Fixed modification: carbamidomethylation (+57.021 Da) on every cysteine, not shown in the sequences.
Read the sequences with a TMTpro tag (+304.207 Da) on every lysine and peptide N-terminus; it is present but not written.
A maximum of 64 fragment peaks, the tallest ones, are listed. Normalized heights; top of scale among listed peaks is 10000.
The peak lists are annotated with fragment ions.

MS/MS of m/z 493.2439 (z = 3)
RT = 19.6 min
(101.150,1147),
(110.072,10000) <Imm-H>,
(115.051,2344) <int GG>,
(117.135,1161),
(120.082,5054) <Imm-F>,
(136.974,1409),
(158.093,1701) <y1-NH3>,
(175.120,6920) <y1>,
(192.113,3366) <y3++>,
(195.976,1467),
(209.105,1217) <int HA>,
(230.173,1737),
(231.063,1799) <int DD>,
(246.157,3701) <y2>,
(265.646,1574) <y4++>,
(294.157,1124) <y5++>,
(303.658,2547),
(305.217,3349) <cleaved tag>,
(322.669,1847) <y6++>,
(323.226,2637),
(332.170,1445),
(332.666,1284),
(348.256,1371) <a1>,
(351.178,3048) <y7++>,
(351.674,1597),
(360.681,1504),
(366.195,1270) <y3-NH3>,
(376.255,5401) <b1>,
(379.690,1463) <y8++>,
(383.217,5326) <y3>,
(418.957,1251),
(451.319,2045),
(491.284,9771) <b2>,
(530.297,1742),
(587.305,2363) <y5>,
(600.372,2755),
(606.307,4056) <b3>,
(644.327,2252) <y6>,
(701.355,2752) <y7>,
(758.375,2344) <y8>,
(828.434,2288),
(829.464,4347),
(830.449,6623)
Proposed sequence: ADDGGGGGGFHAR - very high
Formula: C55[13C]7H93N19[15N]2O21
Matched intensity: 69%
Bonds covered: 11 of 12
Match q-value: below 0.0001
From protein: POU domain, class 3, transcription factor 1 (Pou3f1, P21952)
Position in protein: 101-113
Species: Mus musculus
Precursor neutral mass: 1476.710 Da
Order taken from the database: none

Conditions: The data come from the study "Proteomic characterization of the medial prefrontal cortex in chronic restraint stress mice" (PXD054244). Taxon: Mus musculus. The protease here was trypsin. Acquisition instrument: Orbitrap Fusion Lumos.